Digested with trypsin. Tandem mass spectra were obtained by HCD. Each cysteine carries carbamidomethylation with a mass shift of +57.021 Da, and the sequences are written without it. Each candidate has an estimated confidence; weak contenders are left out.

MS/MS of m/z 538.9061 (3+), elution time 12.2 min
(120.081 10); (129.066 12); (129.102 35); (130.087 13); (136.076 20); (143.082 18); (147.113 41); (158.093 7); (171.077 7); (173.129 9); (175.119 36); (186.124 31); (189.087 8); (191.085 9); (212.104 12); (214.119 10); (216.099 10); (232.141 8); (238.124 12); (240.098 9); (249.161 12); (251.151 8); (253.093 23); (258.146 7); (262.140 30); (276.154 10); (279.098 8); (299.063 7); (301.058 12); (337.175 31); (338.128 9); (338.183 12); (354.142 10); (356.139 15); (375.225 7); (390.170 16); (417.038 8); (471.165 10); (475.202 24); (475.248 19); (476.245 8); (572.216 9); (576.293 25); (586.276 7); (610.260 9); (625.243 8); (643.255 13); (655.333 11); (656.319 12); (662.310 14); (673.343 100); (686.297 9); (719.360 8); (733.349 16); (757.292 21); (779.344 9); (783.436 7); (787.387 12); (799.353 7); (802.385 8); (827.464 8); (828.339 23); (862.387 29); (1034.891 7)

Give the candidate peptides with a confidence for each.
SMHDTANANPTHYR - highly likely

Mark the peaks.
immonium Y at 136.076, y1-NH3+ at 158.093, y1+ at 175.119, a2+ at 191.085, int(NP) at 212.104, y3++ at 238.124, int(HD) at 253.093, y5++ at 337.175, b3-H2O+ at 338.128, y2+ at 338.183, int(HDT) at 354.142, b3+ at 356.139, b4+ at 471.165, y3+ at 475.248, b5+ at 572.216, y4+ at 576.293, b6-H2O+ at 625.243, b6+ at 643.255, y5-H2O+ at 655.333, y5-NH3+ at 656.319, y5+ at 673.343, b7+ at 757.292, y6+ at 787.387, b8+ at 828.339

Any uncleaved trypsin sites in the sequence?
No missed cleavages.

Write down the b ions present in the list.
b3, b4, b5, b6, b7 and b8.